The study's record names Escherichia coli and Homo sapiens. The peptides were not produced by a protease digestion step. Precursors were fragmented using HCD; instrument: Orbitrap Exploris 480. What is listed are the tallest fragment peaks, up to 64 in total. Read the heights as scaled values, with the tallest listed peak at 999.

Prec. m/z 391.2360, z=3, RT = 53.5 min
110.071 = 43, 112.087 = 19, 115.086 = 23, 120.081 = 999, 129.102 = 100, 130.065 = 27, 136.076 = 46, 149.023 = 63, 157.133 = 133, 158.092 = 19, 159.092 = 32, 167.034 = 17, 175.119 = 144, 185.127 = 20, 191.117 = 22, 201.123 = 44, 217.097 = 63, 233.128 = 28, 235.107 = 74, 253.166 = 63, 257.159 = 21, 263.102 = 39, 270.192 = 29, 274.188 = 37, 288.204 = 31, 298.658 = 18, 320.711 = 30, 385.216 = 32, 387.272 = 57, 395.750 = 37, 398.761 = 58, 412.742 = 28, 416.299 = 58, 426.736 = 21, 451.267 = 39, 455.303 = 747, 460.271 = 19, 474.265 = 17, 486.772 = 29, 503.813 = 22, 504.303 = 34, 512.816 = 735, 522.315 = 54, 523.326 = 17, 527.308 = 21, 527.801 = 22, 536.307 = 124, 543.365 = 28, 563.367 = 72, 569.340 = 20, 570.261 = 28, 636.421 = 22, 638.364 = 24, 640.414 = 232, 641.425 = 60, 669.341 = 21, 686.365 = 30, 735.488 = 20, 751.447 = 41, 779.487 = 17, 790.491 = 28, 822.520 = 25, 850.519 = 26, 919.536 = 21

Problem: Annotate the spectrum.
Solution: 112.087 is immonium R-NH3; 120.081 is immonium F; 158.092 is y1-NH3; 175.119 is y1; 235.107 is a2; 257.159 is y2-NH3; 263.102 is b2; 270.192 is internal LR; 274.188 is y2; 320.711 is y6 2+; 387.272 is y3; 398.761 is y7 2+; 455.303 is y8 2+; 503.813 is y9-H2O 2+; 504.303 is y9-NH3 2+; 512.816 is y9 2+; 543.365 is y5; 640.414 is y6; 669.341 is b6-NH3; 686.365 is b6; 779.487 is y7-NH3

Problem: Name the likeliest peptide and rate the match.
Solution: FDLRPGVIVR
Conf.: 0.99
Other contenders: nothing close
Another precursor seems to contribute: AIPGKKGTPWEGGLFKLR, 5+, precursor 391.83. Ions: 185.127 is b2; 288.204 is y2; 416.299 is y3; 563.367 is y4; 790.491 is y7; 850.519 is b9; 919.536 is y8